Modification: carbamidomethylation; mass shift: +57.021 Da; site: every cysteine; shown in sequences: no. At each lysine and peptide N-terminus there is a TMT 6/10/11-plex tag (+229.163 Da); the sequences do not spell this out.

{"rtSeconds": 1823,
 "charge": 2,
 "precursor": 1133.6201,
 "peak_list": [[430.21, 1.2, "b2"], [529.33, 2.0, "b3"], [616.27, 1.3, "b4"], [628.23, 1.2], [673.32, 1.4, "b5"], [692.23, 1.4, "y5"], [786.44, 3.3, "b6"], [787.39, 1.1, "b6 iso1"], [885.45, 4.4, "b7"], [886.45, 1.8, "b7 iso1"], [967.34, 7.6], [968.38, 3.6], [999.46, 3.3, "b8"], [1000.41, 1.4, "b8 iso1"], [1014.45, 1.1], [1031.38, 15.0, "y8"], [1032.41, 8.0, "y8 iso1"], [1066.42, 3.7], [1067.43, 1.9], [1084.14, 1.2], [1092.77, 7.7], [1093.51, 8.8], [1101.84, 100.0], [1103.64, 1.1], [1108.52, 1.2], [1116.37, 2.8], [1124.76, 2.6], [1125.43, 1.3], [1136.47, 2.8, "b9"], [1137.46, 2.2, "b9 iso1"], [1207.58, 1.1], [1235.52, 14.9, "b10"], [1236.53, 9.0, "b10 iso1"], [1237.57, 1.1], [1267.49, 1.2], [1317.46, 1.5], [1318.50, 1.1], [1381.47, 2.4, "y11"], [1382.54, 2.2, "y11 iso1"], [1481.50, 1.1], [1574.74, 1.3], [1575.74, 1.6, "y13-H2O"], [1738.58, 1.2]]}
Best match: TVVSGLVNHVPLEQM[+15.9949]QNR
Match confidence: 99%
Mods: oxidation on M15
Elemental formula: C94[13C]4H165N28[15N]O30S
Cleavages seen: 10 of 17
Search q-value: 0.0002
Protein match: Aminoacyl tRNA synthase complex-interacting multifunctional protein 1 (AIMP1, Q12904)
Organism: Homo sapiens
Residues whose order the peaks leave open: T1-V2, P11-E13, Q14-R18

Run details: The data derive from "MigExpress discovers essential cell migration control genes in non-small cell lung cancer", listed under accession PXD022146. The analysed material came from Homo sapiens. Sample details: material: cultured cells (cell lysate); medium: RPMI with 10% FBS. Proteolysis: trypsin. Fragmentation was carried out by CID, with Orbitrap Fusion Lumos as the instrument. Low-resolution MS/MS; allow 0.5 m/z on fragment masses.